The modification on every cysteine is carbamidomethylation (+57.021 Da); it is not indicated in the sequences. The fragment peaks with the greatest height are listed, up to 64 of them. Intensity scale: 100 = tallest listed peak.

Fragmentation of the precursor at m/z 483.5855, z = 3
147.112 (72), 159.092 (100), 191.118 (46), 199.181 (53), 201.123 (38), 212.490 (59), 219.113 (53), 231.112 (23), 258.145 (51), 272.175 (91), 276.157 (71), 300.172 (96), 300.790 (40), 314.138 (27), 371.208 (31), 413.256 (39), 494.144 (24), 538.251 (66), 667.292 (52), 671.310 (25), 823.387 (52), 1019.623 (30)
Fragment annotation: y1 = 147.112, imm. W = 159.092, y2-18 = 258.145, a2 = 272.175, y2 = 276.157, b2 = 300.172, b3 = 413.256, y4 = 538.251, y5 = 667.292, y7 = 823.387
Leading candidate: WLLAAAGVEFDEK
Probability: 99%
PTMs: none | Monoisotopic mass: 1447.7347 Da | Mass error: -0.0 ppm | Matched intensity: 61% | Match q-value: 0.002 | Order not shown by the fragments: W1-L2, G7-V8, F10-D11

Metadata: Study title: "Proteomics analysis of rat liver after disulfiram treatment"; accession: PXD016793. The sample was obtained from Rattus norvegicus. The sample: strain: Sprague-Dawley; material: liver; treatment: none (standard diet alone); dose: 0 mg/kg body weight; medium: standard diet; time: 12 weeks. Proteins were digested with trypsin. Measured on Q Exactive (HCD).